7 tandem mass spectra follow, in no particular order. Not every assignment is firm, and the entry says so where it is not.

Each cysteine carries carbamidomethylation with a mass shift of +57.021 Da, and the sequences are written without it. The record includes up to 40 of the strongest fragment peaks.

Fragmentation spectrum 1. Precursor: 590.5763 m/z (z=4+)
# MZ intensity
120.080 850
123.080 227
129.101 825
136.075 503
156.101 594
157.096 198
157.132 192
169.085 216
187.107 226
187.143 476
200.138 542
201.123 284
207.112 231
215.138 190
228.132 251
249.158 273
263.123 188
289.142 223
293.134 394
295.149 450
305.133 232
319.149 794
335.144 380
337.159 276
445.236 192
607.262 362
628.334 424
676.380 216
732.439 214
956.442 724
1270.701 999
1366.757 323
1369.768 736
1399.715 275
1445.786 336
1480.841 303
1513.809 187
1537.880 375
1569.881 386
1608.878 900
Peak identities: no assignments
Proposed peptides: not identified

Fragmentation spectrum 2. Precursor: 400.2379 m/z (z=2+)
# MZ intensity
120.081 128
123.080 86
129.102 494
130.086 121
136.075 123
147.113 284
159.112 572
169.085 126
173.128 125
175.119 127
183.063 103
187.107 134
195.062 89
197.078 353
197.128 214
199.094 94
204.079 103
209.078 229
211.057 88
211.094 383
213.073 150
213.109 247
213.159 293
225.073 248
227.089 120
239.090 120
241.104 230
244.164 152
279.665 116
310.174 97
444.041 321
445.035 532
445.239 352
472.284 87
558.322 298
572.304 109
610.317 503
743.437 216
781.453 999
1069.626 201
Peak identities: [(147.113, "y1 +K"), (244.164, "y2 +P"), (445.239, "y4 +SN"), (558.322, "y5 +L"), (279.665, "y5++"), (129.102, "y1-H2O"), (130.086, "y1-NH3")]
Proposed peptides:
#1 QILSNPK (confidence 70%)
#2 QLLSNPK (confidence 10%)

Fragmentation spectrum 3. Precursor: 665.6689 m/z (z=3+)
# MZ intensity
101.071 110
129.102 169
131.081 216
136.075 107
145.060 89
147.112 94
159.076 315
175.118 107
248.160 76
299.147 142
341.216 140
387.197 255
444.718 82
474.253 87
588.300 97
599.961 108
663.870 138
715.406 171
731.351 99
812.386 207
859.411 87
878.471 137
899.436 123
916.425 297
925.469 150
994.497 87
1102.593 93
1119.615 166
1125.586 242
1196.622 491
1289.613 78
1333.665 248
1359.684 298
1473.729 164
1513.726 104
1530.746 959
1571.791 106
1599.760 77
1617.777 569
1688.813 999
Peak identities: no assignments
Proposed peptides: not identified

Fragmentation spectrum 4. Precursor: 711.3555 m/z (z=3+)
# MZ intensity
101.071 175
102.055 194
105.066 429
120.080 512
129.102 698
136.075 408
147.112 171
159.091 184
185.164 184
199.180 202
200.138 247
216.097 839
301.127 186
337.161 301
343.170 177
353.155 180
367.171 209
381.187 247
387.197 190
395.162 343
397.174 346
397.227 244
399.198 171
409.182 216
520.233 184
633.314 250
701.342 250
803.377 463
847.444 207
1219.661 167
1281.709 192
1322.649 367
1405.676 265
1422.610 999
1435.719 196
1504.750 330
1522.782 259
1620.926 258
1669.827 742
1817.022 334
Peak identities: no assignments
Proposed peptides: no peptide assigned

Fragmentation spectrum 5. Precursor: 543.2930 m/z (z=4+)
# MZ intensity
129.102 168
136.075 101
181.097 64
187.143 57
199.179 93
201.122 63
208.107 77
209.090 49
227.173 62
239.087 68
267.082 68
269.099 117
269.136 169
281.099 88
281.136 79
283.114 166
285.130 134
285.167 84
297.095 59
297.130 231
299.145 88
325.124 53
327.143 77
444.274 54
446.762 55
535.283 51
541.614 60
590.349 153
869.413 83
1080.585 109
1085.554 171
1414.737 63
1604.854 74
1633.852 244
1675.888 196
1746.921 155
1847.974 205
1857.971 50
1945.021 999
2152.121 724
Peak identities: [(1080.585, "y11"), (1604.854, "y16"), (1675.888, "y17 +A"), (1746.921, "y18 +A"), (1847.974, "y19 +T"), (1945.021, "y20 +P"), (208.107, "b2-H2O"), (209.090, "b2-NH3"), (285.167, "int(AGR)")]
Proposed peptides:
#1 QPPTAAGRPVDASPRVPGGSPR (confidence 70%)

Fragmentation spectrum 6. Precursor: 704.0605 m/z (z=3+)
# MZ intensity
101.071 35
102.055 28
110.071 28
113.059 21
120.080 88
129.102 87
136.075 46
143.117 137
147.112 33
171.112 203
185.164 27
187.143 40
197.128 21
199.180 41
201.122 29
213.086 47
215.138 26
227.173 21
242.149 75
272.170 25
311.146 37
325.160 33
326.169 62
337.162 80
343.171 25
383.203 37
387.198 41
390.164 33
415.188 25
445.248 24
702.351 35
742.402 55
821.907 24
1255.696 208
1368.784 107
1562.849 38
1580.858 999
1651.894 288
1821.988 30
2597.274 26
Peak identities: no assignments
Proposed peptides: unidentified

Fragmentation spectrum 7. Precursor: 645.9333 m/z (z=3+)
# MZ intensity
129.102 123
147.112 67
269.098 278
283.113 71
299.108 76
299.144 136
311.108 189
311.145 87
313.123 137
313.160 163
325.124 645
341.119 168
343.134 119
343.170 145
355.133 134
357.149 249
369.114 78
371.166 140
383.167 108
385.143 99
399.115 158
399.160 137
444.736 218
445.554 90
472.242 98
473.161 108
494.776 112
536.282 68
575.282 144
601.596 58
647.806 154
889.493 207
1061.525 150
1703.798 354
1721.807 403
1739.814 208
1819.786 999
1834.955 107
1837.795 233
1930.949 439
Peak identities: no assignments
Proposed peptides: unidentified

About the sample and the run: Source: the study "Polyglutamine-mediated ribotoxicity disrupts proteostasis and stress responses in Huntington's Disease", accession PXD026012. Species in the dataset: Homo sapiens and Mus musculus. The study asks how polyglutamine-expanded huntingtin disrupts translation, leading to ribosome pausing, collisions and eIF5A depletion in Huntington's disease models. Proteomics was done on isolated polysomes, including RNase-digested polysomes, and on detergent-resistant aggregate fractions from HD mouse brain and cultured cells. Enzyme: trypsin. Fragments with a clear isotope pattern were recalculated as singly charged ions.